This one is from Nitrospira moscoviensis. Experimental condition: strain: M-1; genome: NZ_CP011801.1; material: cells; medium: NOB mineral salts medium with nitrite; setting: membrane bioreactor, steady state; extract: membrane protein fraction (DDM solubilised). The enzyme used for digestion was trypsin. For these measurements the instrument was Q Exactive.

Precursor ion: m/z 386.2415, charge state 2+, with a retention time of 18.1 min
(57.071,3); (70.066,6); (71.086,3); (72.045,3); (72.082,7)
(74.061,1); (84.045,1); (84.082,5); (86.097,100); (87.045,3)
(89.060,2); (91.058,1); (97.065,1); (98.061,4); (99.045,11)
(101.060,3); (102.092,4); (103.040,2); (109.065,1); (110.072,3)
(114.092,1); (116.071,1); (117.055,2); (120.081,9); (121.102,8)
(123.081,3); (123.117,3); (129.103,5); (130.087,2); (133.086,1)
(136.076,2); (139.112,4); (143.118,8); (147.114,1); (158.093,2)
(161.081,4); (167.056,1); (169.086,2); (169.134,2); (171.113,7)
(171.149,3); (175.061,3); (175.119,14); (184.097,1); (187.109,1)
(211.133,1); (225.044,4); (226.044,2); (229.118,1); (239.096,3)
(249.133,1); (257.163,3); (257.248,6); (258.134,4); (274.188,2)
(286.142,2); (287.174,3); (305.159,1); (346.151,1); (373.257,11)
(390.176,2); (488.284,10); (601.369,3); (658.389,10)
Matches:
1) LGLDVVR	99%
PTMs: none
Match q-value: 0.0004
Protein's organism: Nitrospira moscoviensis
Order taken from the database: none
Ions assigned: imm(V) 72.082 | imm(L/I) 86.097 | a_2 143.118 | y_1-NH3 158.093 | b_2 171.113 | y_1 175.119 | internal-LD 229.118 | y_2-NH3 257.163 | y_2 274.188 | internal-GLD 286.142 | y_3 373.257 | y_4 488.284 | y_5 601.369 | y_6 658.389